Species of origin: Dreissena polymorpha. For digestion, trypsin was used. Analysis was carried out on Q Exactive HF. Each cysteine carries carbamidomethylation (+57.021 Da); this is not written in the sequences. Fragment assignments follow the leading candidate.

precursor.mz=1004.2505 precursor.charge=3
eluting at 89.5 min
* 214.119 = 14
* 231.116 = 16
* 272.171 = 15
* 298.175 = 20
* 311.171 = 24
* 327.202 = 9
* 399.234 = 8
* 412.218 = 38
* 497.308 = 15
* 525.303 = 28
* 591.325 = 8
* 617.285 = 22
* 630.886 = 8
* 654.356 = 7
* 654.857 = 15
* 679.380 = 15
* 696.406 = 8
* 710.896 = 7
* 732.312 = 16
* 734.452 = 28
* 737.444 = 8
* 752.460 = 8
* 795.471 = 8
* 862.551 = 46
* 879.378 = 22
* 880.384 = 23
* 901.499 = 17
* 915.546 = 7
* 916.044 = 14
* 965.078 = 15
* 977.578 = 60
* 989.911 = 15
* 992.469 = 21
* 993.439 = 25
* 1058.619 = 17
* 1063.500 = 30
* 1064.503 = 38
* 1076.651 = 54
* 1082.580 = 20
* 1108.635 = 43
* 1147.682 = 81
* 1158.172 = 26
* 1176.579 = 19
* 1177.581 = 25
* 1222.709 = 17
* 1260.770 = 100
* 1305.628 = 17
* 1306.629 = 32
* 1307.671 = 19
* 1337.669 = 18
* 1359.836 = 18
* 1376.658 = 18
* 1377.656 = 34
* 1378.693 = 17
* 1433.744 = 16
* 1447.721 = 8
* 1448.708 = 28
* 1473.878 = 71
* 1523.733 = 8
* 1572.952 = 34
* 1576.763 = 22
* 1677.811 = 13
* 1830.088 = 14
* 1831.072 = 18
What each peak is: y6 (734.452); y7 (862.551); y8 (977.578); y9 (1076.651); y10 (1147.682); y11 (1260.770); y11++ (630.886); y12 (1359.836); y13 (1473.878); y13++ (737.444); y14 (1572.952); y17 (1830.088); y17++ (915.546); y18++ (965.078); y21++ (1108.635); y22++ (1158.172); b3 (298.175); b4 (412.218); b5 (525.303); b6 (696.406); b7 (795.471); b10 (1082.580); b11++ (591.325); b6-NH3 (679.380); b13-H2O++ (654.356); b14-H2O++ (710.896); a5 (497.308); internal-VN (214.119); internal-PVN (311.171); internal-VNL (327.202); internal-NLK[+43.0058] (399.234); y17++ M+1 (916.044)
Candidate: TPVNLK[+43.0058]VTADVGSLVNVLAVDKSVLLFR (0.90)
Theoretical neutral mass: 3009.7227 Da
Precursor error: +2.3 ppm
Bond coverage: 16 of 27
Protein's organism: Dreissena polymorpha
Observed mass: 3009.730 Da